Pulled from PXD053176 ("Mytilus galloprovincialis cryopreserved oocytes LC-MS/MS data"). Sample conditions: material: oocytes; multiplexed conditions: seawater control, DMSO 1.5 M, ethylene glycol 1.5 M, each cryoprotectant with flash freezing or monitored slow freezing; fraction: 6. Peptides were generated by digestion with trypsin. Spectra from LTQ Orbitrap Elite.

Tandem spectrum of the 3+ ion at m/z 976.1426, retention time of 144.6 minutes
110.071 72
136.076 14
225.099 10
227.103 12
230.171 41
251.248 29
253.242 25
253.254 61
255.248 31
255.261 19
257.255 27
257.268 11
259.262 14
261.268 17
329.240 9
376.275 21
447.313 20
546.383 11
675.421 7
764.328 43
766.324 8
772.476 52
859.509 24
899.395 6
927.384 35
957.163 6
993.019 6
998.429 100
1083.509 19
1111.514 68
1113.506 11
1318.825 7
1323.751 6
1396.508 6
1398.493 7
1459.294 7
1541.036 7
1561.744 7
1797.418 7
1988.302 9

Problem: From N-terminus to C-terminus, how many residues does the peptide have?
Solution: The peptide is 20 residues long.

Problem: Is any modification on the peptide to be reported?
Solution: Reportable modification: yes; a TMT 6/10/11-plex tag on the N-terminus, carbamidomethylation on C2, carbamidomethylation on C3, carbamidomethylation on C10 and a TMT 6/10/11-plex tag on K20.

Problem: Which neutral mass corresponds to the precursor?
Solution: Subtract 1.00728 from the m/z and multiply the result by 3: 2925.406 Da.

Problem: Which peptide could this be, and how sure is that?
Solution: [TMT6plex]-VC[Carbamidomethyl]C[Carbamidomethyl]DYALHSC[Carbamidomethyl]VTWWSPEVAK[TMT6plex]
Reliability: near certain
Close rivals: none close

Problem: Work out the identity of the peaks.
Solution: 998.429: b6, 110.071: Imm-H, 1111.514: b7, 772.476: y5, 764.328: b4, 230.171: whole tag, 927.384: b5, 859.509: y6, 376.275: y1, 447.313: y2, 136.076: Imm-Y, 227.103: PE internal, 546.383: y3, 225.099: HS internal, 329.240: b1, 675.421: y4, 899.395: a5